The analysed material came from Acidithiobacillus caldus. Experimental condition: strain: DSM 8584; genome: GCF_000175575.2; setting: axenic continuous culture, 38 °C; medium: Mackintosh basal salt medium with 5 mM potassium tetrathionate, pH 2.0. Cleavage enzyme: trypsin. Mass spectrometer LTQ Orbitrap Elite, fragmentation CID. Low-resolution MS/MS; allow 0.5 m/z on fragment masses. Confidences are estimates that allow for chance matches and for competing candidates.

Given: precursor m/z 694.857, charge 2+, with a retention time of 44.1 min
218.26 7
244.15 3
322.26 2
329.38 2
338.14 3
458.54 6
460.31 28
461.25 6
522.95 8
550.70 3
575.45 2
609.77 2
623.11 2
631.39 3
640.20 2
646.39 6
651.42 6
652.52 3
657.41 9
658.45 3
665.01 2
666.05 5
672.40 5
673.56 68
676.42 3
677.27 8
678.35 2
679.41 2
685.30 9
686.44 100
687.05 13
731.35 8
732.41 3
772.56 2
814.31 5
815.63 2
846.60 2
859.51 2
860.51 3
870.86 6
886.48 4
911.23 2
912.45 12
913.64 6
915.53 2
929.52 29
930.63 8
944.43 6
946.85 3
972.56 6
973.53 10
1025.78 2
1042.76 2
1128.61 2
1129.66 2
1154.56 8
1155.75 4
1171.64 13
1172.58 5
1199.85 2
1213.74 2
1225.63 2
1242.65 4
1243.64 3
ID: (+43.01)-TAEERLADLEAK
Probability: 0.90
Formula: C57H97N17O23
Cleavages seen: 7 of 11
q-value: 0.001
Order taken from the database: T1-E3, R5-L6, L9-E10
Assigned peaks: 218.26: y2, 460.31: y4, 461.25: y4 isotope, 522.95: y9++, 575.45: y5, 646.39: y6, 912.45: b8-NH3, 913.64: b8-NH3 isotope, 915.53: y8, 929.52: b8, 930.63: b8 isotope, 1154.56: b10-NH3, 1171.64: b10, 1172.58: b10 isotope, 1225.63: b11-NH3, 1242.65: b11, 1243.64: b11 isotope